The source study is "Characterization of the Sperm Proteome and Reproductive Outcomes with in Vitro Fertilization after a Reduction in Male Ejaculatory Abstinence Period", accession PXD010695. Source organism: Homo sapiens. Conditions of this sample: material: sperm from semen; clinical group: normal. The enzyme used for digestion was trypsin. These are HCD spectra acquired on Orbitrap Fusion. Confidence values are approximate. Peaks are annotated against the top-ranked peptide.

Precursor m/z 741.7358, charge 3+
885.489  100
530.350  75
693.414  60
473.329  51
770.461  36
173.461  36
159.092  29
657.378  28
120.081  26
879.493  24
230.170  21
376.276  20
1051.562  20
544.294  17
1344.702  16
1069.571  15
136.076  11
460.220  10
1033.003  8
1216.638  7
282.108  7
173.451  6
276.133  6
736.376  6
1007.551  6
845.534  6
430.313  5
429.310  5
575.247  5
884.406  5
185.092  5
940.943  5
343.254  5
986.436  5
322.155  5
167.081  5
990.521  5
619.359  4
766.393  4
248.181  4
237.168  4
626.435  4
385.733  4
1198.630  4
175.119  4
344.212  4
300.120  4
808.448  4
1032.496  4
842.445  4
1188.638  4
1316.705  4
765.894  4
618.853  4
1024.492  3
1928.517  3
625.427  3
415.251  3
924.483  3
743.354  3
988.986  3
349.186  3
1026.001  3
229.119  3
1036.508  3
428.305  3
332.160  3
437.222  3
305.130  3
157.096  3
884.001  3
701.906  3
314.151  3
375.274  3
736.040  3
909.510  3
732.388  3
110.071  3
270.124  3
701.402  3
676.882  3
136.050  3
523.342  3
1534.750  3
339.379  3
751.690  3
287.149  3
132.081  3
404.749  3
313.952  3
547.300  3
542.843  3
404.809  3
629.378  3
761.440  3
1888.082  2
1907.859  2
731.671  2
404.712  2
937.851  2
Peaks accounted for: 376.28 [y1 +K[+229.1629]]; 473.33 [y2 +P]; 237.17 [y2^2+]; 530.35 [y3 +G]; 693.41 [y4 +Y]; 879.49 [y5 +W]; 1007.55 [y6 +Q]; 344.21 [b1 +[+229.1629]-N]; 415.25 [b2 +A]; 544.29 [b3 +E]; 657.38 [b4 +L]; 770.46 [b5 +I]; 885.49 [b6 +D]; 1069.57 [b8 +PS]; 1216.64 [b9 +F]; 1344.70 [b10 +Q]; 990.52 [y6-NH3]; 1051.56 [b8-H2O]; 1198.63 [b9-H2O]; 629.38 [a4]; 1316.71 [a10]; 157.10 [internal-PS-CO]; 167.08 [internal-PS-H2O]; 185.09 [internal-PS]; 229.12 [internal-ID]; 276.13 [internal-FQ]; 282.11 [internal-DPS-H2O]; 300.12 [internal-DPS]; 314.15 [internal-PSF-H2O]; 332.16 [internal-PSF]; 460.22 [internal-PSFQ]; 120.08 [imm F]; 136.08 [imm Y]; 159.09 [imm W]; 230.17 [intact tag]
Interpretation: [+229.1629]-NAELIDPSFQWYGPK[+229.1629], probability 0.99
Modified residues: a TMT 6/10/11-plex tag on the N-terminus and a TMT 6/10/11-plex tag on K15
Molecular formula: C99[13C]8H157N21[15N]2O28
Precursor error: +3.5 ppm
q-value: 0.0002
Order not shown by the fragments: P7-S8